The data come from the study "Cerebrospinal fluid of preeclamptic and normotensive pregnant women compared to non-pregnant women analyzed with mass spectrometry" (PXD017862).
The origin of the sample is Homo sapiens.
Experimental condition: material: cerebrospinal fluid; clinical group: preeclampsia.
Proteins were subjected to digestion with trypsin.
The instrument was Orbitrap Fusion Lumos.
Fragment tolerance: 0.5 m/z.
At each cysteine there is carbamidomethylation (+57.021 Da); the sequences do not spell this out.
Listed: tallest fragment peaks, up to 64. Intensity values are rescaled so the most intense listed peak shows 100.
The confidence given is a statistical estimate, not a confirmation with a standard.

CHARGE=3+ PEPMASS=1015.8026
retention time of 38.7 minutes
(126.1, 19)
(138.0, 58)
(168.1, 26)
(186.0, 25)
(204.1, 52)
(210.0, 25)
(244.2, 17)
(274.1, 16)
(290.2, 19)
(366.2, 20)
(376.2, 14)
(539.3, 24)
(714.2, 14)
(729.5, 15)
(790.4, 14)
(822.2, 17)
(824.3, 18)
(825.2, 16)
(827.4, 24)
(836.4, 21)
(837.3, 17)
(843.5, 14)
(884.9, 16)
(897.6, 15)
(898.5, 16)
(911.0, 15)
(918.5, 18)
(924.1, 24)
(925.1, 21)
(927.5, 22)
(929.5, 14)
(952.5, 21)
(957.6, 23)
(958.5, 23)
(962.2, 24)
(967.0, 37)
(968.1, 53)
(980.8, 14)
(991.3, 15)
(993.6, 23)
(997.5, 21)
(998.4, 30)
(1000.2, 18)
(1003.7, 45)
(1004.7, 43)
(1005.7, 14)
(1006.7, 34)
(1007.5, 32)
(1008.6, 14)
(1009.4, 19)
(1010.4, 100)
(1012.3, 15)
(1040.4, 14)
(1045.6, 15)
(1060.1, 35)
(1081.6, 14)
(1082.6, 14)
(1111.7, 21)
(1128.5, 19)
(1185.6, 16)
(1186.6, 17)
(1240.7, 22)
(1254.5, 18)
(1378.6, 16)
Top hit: SRWQEGNVFSCSVMHEALHNHYTQK (90%)
Molecular formula: C131H193N41O40S2 | Monoisotopic mass: 3044.3770 Da | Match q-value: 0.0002 | Measured neutral mass: 3044.386 Da | Order taken from the database: S1-R2, W3-V8, F9-H15, T23-K25
What each peak is: 244.2 -> b2, 376.2 -> y3, 539.3 -> y4, 790.4 -> y6, 927.5 -> y7, 957.6 -> b8, 968.1 -> b16^2, 1003.7 -> b17^2, 1060.1 -> b18^2, 1111.7 -> y9, 1128.5 -> b19^2, 1185.6 -> b20^2, 1240.7 -> y10, 1254.5 -> b21^2